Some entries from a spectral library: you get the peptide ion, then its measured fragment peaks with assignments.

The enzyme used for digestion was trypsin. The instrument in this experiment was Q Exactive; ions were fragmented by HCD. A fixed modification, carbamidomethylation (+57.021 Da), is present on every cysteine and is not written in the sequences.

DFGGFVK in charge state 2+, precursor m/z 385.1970
{235.107, 100} <a2>;
{120.081, 83} <imm(F)>;
{507.291, 41} <y5>;
{262.118, 40} <int(FGG)>;
{147.113, 20} <y1>;
{175.086, 19};
{246.181, 16} <y2>;
{217.097, 14};
{129.102, 13} <y1-H2O>;
{130.086, 11} <y1-NH3>;
{333.191, 9};
{130.065, 8};
{190.086, 8};
{450.271, 8} <y4>;
{133.086, 7};
{172.076, 5};
{361.187, 4} <int(GGFV)>;
{586.365, 4};
{157.133, 3};
{228.171, 3} <y2-H2O>;
{218.080, 3};
{393.248, 3} <y3>;
{219.149, 3};
{260.057, 3};
{215.081, 3};
{175.117, 3};
{245.091, 3} <b2-H2O>;
{205.097, 3} <int(FG)>;
{263.101, 2} <b2>;
{225.042, 2};
{239.095, 2};
{571.395, 2};
{489.176, 2};
{200.048, 2};
{147.065, 2};
{171.149, 2};
{461.183, 2};
{367.678, 2};
{185.127, 2};
{367.071, 2};
{515.330, 1};
{419.171, 1};
{234.123, 1};
{381.190, 1};
{288.202, 1};
{172.054, 1};
{342.107, 1};
{654.358, 1} <y6>;
{176.071, 1};
{189.103, 1}
Posterior probability: 0.99

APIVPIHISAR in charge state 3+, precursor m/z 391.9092
{149.023, 100};
{183.149, 28};
{397.237, 27} <y7^2+>;
{292.168, 24} <y5^2+>;
{793.465, 23} <y7>;
{583.331, 19} <y5>;
{446.271, 17} <y4>;
{211.144, 16};
{110.071, 16} <imm(H)>;
{167.034, 16};
{333.187, 12} <y3>;
{185.165, 10};
{141.102, 10} <a2>;
{357.068, 9};
{356.069, 9};
{120.081, 9};
{175.119, 7} <y1>;
{310.212, 5} <int(PIV)>;
{368.229, 5} <y10^3+>;
{169.097, 5} <b2>;
{696.415, 5} <y6>;
{199.180, 5};
{330.178, 4};
{556.346, 4};
{348.202, 3} <int(PIH)>;
{251.150, 3};
{348.711, 3} <y6^2+>;
{520.351, 2} <int(PIVPI)>;
{443.259, 2};
{227.175, 2};
{353.703, 2};
{388.230, 2} <y7-H2O^2+>;
{129.102, 2};
{373.181, 2};
{292.039, 2};
{213.160, 2};
{892.536, 2} <y8>;
{158.092, 2} <y1-NH3>;
{169.134, 2};
{262.147, 2};
{669.422, 2};
{262.118, 2};
{207.691, 2};
{407.263, 2} <int(PIVP)>;
{197.128, 2};
{147.113, 2};
{329.207, 2};
{287.201, 2};
{397.181, 2};
{207.715, 2};
{223.155, 1};
{374.080, 1};
{235.976, 1};
{136.075, 1};
{279.159, 1};
{299.148, 1};
{121.029, 1};
{342.150, 1};
{776.447, 1} <y7-NH3>;
{234.124, 1};
{269.189, 1}
Posterior probability: 0.99

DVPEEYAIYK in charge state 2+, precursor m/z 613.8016
{187.107, 100} <a2>;
{506.752, 53} <y8^2+>;
{915.443, 35} <y7>;
{310.175, 33} <y2>;
{590.244, 32} <int(PEEYA)>;
{199.107, 31} <int(PE-CO)>;
{786.401, 31} <y6>;
{147.112, 31} <y1>;
{227.102, 31} <int(PE)>;
{356.144, 29} <int(PEE)>;
{136.076, 24} <imm(Y)>;
{175.119, 22};
{129.102, 22} <y1-H2O>;
{130.086, 18} <y1-NH3>;
{1012.499, 17} <y8>;
{120.081, 16};
{357.067, 14};
{1013.490, 12};
{657.360, 12} <y5>;
{703.332, 11} <int(PEEYAI)>;
{519.209, 10} <int(PEEY)>;
{364.150, 10} <int(EYA)>;
{356.070, 10};
{215.102, 9} <b2>;
{562.248, 9};
{127.087, 9};
{142.086, 8};
{494.300, 8} <y4>;
{305.160, 8};
{423.262, 8} <y3>;
{274.116, 8};
{169.097, 7};
{493.194, 7} <int(EEYA)>;
{513.276, 6};
{596.285, 6};
{355.068, 6};
{110.071, 5};
{292.164, 5} <y2-H2O>;
{599.365, 5};
{292.127, 5};
{475.180, 5};
{675.332, 5};
{240.095, 5};
{627.361, 5};
{572.233, 5};
{595.292, 4};
{359.066, 4};
{301.059, 4};
{241.089, 4};
{239.094, 4};
{348.191, 4} <int(YAI)>;
{158.092, 4};
{897.433, 4} <y7-H2O>;
{598.367, 4};
{235.108, 3} <int(YA)>;
{477.233, 3} <int(EYAI)>;
{606.272, 3};
{452.224, 3};
{300.062, 3};
{299.062, 3};
{626.358, 3};
{768.388, 3} <y6-H2O>;
{491.212, 3};
{208.610, 3}
Posterior probability: 0.99

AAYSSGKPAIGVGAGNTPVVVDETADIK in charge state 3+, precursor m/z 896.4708
{1185.635, 100} <y11>;
{136.075, 73} <imm(Y)>;
{989.513, 49} <y9>;
{890.447, 46} <y8>;
{791.378, 31} <y7>;
{197.128, 30} <int(PV)>;
{260.197, 27} <y2>;
{169.133, 26} <int(PV-CO)>;
{593.321, 24} <y11^2+>;
{1003.518, 23} <b11>;
{129.102, 23} <y1-H2O>;
{926.444, 22};
{296.196, 20} <int(PVV)>;
{946.499, 20} <b10>;
{1088.582, 17} <y10>;
{1102.583, 16} <b12>;
{216.097, 16} <int(NT)>;
{306.144, 16} <b3>;
{676.352, 15} <y6>;
{273.118, 15} <int(GNT)>;
{147.113, 14} <y1>;
{751.881, 14} <b17^2+>;
{1287.672, 13} <b15>;
{547.307, 12} <y5>;
{665.325, 12} <b7>;
{401.176, 11};
{186.123, 11} <int(GK)>;
{115.086, 11} <a2>;
{838.454, 10};
{1230.650, 9} <b14>;
{143.081, 9} <b2>;
{641.361, 9};
{1159.613, 8} <b13>;
{1401.711, 8} <b16>;
{393.178, 8} <b4>;
{438.270, 8} <int(PAIGV)>;
{1457.743, 7} <y14>;
{833.419, 7} <b9>;
{1286.671, 7} <y12>;
{446.262, 7} <y4>;
{395.264, 7} <int(PVVV)>;
{169.097, 7} <int(PA)>;
{523.247, 7};
{375.222, 7} <y3>;
{737.389, 7};
{730.326, 7};
{692.356, 7} <b16-H2O^2+>;
{797.444, 7};
{282.180, 6} <int(PAI)>;
{299.134, 6};
{510.289, 6} <int(PVVVD)>;
{273.155, 6} <int(SGK)>;
{804.420, 6};
{300.130, 6} <int(GAGN)>;
{557.267, 6};
{261.122, 6};
{462.198, 6} <b5-H2O>;
{554.328, 6};
{634.834, 6} <y12-H2O^2+>;
{722.361, 6};
{1288.657, 5};
{658.338, 5} <y6-H2O>;
{214.118, 5} <int(GVG)>;
{532.188, 5}
Posterior probability: 0.99

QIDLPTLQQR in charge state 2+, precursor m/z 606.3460
{771.398, 100};
{700.361, 90};
{330.129, 83};
{516.313, 41};
{742.419, 37} <y6>;
{175.119, 32} <y1>;
{201.123, 29};
{999.509, 27};
{215.102, 23};
{884.482, 18};
{631.339, 17};
{187.107, 16};
{1114.538, 16};
{970.530, 15} <y8>;
{344.144, 13};
{214.155, 12} <a2>;
{229.118, 12};
{298.139, 11};
{397.209, 11};
{196.144, 10};
{197.128, 10};
{173.128, 10};
{169.097, 9};
{339.165, 9} <b3-H2O>;
{136.075, 9};
{129.102, 9};
{415.219, 8};
{171.113, 8};
{110.071, 7};
{855.500, 7} <y7>;
{120.081, 7};
{143.118, 7};
{369.174, 6};
{287.134, 6};
{233.127, 6};
{401.164, 5};
{304.160, 5};
{645.364, 5} <y5>;
{340.149, 5} <b3-NH3>;
{258.144, 4};
{371.713, 4} <y6^2+>;
{403.231, 4};
{316.151, 4};
{231.060, 4};
{597.338, 4} <parent-H2O^2+>;
{225.122, 4} <b2-NH3>;
{185.128, 4};
{415.175, 4};
{242.150, 4} <b2>;
{783.344, 4};
{847.449, 4};
{357.176, 4} <b3>;
{157.133, 4};
{269.124, 3};
{158.092, 3} <y1-NH3>;
{950.511, 3};
{356.146, 3};
{129.066, 3};
{172.071, 3};
{386.203, 3};
{544.318, 3} <y4>;
{300.155, 3};
{379.198, 3};
{337.148, 3}
Posterior probability: 0.90

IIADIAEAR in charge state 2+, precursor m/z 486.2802
{873.441, 100};
{745.382, 47} <y7>;
{472.324, 40};
{199.180, 37} <a2>;
{175.119, 35} <y1>;
{816.421, 31};
{701.393, 28};
{246.156, 26} <y2>;
{129.102, 23};
{559.319, 19} <y5>;
{359.239, 18};
{227.175, 18} <b2>;
{155.081, 17};
{127.087, 16};
{270.108, 16};
{210.110, 15};
{674.345, 11} <y6>;
{499.176, 9};
{856.424, 9};
{587.358, 9};
{147.113, 9};
{130.086, 8};
{120.081, 8};
{858.462, 7} <y8>;
{212.102, 7};
{814.456, 7};
{446.233, 7} <y4>;
{136.075, 6};
{229.128, 6} <y2-NH3>;
{301.859, 5};
{158.092, 5} <y1-NH3>;
{110.071, 5};
{342.211, 5};
{384.150, 5};
{167.081, 5};
{482.152, 5};
{300.154, 4} <int(IAD)>;
{157.133, 4};
{464.138, 4};
{198.123, 4};
{339.127, 4};
{454.156, 4};
{504.285, 4};
{402.124, 4};
{185.128, 4};
{440.721, 4};
{385.138, 3};
{258.107, 3};
{343.157, 3};
{197.163, 3};
{684.358, 3};
{533.196, 3};
{260.195, 3};
{476.744, 3};
{503.283, 3};
{588.354, 3};
{515.207, 3};
{159.077, 3};
{367.123, 3};
{201.122, 3};
{317.215, 3};
{813.442, 3};
{143.117, 3};
{603.348, 3}
Posterior probability: 0.98